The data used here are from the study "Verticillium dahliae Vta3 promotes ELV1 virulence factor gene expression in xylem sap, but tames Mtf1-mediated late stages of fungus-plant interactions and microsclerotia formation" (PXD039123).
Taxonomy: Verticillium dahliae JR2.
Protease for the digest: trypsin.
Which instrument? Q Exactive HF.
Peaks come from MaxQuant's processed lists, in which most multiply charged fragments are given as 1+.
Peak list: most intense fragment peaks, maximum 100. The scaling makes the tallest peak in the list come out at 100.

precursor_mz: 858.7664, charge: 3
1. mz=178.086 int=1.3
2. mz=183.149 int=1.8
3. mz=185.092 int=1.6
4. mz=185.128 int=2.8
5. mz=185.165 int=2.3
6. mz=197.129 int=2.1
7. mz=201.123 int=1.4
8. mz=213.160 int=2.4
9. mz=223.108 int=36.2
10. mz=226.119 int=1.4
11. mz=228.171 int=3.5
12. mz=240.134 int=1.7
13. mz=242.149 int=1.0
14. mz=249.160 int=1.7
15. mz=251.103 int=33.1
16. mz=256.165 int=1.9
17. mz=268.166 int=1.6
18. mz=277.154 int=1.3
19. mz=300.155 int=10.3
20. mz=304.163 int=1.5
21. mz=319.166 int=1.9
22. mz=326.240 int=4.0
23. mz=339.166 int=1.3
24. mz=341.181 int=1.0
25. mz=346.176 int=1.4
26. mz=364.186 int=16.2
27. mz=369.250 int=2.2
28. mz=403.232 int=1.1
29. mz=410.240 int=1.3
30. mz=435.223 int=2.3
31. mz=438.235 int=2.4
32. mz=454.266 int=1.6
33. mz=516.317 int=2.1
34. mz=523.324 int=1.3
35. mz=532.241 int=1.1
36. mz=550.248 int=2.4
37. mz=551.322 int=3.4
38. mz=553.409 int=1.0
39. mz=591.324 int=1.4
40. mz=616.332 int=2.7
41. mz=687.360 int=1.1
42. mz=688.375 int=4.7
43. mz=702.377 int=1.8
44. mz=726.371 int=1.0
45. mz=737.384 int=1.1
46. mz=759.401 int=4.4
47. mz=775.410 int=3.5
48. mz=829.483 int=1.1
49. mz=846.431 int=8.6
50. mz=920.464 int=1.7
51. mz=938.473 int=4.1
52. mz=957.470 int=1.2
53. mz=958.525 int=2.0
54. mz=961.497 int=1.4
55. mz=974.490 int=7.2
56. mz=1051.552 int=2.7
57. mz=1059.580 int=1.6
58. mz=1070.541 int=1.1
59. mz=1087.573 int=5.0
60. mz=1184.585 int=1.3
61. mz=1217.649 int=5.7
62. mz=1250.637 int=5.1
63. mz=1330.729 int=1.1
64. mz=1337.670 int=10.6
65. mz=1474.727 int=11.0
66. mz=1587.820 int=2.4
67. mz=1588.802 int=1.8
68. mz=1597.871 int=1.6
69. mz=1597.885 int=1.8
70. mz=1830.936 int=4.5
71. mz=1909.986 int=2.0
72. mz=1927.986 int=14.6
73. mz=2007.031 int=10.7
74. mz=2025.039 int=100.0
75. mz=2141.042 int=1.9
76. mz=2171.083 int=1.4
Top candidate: SYLADPPGSVLHSYIQSGGELVER
Probability correct: 0.99
Mods: none; Theoretical neutral mass: 2573.2762 Da; Mass error: +0.5 ppm; Share of listed intensity explained: 81%; Backbone bonds with an ion: 18 of 23; Source protein: Cysteine synthase 1 (BJF96_g3152, A0A2J8C8U2); Position in protein: 232-255
Assignments: 2025.039: y19 | 223.108: a2 | 251.103: b2 | 364.186: b3 | 1927.986: y18 | 1474.727: y13 | 2007.031: y19-18 | 1337.670: y12 | 300.155: internal LAD | 846.431: y8 | 974.490: y9 | 1250.637: y11 | 1087.573: y10 | 1830.936: y17 | 759.401: y7 | 551.322: internal PPGSVL | 185.128: internal LA | 1587.820: y14 | 213.160: internal VL | 438.235: internal PPGSV | 550.248: b5 | 185.165: internal VL-28 | 435.223: b4 | 516.317: y4 | 1909.986: y18-18 | 702.377: y6 | 249.160: internal YL-28 | 454.266: internal PGSVL | 304.163: y2 | 591.324: internal PGSVLH | 346.176: b3-18 | 277.154: internal YL | 339.166: internal PPGS | 957.470: y9-17 | 403.232: y3 | 532.241: b5-18 | 1070.541: y20(2+) | 341.181: internal PGSV | 242.149: internal IQ